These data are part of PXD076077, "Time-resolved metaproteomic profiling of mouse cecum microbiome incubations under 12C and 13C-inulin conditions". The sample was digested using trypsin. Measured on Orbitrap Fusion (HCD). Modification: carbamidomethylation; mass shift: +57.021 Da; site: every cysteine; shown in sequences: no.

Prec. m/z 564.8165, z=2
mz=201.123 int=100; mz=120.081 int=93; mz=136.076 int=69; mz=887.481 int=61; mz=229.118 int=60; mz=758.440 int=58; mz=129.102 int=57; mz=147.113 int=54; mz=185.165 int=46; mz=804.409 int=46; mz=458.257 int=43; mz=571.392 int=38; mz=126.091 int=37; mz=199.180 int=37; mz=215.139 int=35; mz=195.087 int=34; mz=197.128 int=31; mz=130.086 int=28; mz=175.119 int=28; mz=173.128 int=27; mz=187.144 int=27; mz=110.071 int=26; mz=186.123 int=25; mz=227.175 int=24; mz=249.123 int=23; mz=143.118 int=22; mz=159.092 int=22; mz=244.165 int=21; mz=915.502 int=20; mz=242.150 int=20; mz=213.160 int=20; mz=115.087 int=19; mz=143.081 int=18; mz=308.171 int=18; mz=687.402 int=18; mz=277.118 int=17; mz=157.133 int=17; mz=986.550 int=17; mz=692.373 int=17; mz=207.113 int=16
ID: not identified